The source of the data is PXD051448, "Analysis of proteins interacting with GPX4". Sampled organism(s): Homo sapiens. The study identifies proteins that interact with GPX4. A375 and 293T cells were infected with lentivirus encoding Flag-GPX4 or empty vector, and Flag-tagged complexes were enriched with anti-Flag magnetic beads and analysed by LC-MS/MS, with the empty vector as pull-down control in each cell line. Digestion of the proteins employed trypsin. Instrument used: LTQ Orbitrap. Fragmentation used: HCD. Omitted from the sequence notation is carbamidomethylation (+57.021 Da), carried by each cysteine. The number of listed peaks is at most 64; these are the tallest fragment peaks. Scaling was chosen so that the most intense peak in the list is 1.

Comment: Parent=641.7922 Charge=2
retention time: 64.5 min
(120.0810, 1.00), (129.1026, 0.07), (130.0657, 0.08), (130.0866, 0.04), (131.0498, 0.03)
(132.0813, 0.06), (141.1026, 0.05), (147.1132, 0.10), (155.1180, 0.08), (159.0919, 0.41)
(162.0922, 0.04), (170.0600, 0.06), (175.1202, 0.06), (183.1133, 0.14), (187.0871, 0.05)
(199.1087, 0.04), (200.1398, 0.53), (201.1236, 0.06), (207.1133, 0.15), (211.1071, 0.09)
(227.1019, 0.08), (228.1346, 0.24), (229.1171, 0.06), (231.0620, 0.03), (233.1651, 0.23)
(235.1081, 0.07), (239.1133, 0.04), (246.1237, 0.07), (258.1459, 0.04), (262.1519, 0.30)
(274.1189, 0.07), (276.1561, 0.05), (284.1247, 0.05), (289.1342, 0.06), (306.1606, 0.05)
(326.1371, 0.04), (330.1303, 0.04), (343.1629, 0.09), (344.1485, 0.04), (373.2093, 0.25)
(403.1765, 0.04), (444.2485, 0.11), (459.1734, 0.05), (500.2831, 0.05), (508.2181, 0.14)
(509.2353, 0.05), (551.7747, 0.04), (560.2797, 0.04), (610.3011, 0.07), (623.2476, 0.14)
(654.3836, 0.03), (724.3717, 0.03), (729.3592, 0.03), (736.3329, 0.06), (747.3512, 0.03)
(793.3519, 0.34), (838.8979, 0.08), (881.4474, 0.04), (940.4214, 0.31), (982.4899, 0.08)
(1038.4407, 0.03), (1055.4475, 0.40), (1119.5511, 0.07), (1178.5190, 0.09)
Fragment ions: 120.0810 imm F | 175.1202 y_1 | 200.1398 a_2 | 201.1236 LD-CO internal | 211.1071 b_2-NH3 | 228.1346 b_2 | 229.1171 LD internal | 262.1519 y_2 | 326.1371 b_3-NH3 | 343.1629 b_3 | 508.2181 y_4 | 623.2476 y_5 | 736.3329 y_6 | 793.3519 y_7 | 940.4214 y_8 | 1055.4475 y_9
Plausible peptides:
1) NLDFGIDMDSR (prob. 99%)
Backbone bonds with an ion: 8 of 10; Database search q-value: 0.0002; Source protein: ATP-binding cassette sub-family F member 1 (ABCF1, Q8NE71); Taxon: Homo sapiens; Observed mass: 1281.570 Da